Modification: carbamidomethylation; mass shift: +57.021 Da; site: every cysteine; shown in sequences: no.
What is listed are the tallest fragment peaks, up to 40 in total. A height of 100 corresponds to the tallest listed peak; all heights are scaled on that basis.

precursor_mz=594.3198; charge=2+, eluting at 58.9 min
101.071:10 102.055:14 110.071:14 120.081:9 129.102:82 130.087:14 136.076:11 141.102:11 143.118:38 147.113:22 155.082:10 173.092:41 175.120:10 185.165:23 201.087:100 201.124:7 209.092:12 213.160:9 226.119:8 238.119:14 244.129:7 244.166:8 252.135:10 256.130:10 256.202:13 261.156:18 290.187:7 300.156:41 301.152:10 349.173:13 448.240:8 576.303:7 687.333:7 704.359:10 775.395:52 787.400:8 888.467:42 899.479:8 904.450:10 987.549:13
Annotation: {"201.087": "b2", "129.102": "y1-H2O", "775.395": "y7", "300.156": "b3", "173.092": "a2", "185.165": "VI-CO internal", "147.113": "y1", "102.055": "immonium E", "130.087": "y1-NH3", "987.549": "y9", "349.173": "y3", "101.071": "immonium Q", "704.359": "y6", "213.160": "VI internal", "448.240": "y4", "576.303": "y5", "687.333": "y6-NH3", "244.129": "y2-H2O"}
First choice: AEVIAQQVSDK
Conf.: 99%
Alternatives: nothing close
PTMs: none; Molecular formula: C50H86N14O19; Theoretical neutral mass: 1186.6194 Da; Precursor error: +4.8 ppm; Share of listed intensity explained: 62%; Bond coverage: 8 of 10; Taxon: Homo sapiens; Observed mass: 1186.625 Da; Peptide ends: one end was not made by the enzyme; Order not shown by the fragments: A1-E2, S9-D10

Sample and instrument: The sample was taken from Homo sapiens. Conditions of this sample: material: skin stratum corneum (tape strip); clinical group: actinic keratosis lesion. Digestion enzyme: trypsin. The instrument in this experiment was Q Exactive; ions were fragmented by HCD.